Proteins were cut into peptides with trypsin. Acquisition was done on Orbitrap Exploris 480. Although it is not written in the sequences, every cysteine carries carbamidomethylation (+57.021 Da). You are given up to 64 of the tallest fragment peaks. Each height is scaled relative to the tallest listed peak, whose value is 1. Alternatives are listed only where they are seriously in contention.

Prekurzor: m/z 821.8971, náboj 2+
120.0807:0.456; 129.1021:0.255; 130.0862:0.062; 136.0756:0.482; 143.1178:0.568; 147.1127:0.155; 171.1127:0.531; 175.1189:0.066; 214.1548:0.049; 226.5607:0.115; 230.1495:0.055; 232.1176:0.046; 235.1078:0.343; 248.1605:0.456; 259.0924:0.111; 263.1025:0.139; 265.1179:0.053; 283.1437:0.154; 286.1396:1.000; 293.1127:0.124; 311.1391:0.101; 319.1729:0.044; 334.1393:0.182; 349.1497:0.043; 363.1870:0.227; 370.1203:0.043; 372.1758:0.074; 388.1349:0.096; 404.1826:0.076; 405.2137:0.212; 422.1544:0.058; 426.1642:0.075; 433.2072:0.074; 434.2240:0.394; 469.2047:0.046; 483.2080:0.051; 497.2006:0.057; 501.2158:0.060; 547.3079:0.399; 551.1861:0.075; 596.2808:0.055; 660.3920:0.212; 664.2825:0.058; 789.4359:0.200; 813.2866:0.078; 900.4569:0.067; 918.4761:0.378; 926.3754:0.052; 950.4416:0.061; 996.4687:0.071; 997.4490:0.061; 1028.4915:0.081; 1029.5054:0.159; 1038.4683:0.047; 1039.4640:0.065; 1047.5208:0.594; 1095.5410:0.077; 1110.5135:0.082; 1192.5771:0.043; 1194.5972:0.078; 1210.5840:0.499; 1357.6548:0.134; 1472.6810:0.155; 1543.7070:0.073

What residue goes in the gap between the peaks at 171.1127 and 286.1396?
Gap 115.0269: aspartate (D), residue mass 115.0269.

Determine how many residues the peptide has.
Residues: 14.

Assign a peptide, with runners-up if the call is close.
- VADFYEEEILADTK | 0.99

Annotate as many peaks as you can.
y_1: 147.1127
y_2: 248.1605
y_3: 363.1870
y_4: 434.2240
y_5: 547.3079
y_6: 660.3920
y_7: 789.4359
y_8: 918.4761
y_9: 1047.5208
y_10: 1210.5840
y_11: 1357.6548
y_12: 1472.6810
y_13: 1543.7070
b_2: 171.1127
b_3: 286.1396
b_4: 433.2072
y_1-H2O: 129.1021
y_1-NH3: 130.0862
y_2-H2O: 230.1495
y_9-H2O: 1029.5054
y_10-H2O: 1192.5771
a_2: 143.1178
a_4: 405.2137
EE internal: 259.0924
DF internal: 263.1025
YE-CO internal: 265.1179
FY-CO internal: 283.1437
YE internal: 293.1127
FY internal: 311.1391
ADF internal: 334.1393
EEI internal: 372.1758
EEE internal: 388.1349
YEE internal: 422.1544
DFY internal: 426.1642
ADFY internal: 497.2006
EEEI internal: 501.2158
immonium F: 120.0807
immonium Y: 136.0756
Probable second peptide in the scan: SFNVVVVQTFSDGSR [z=2] - y_1 175.1189, b_2 235.1078, y_3 319.1729, b_3 349.1497, y_9 996.4687, y_10 1095.5410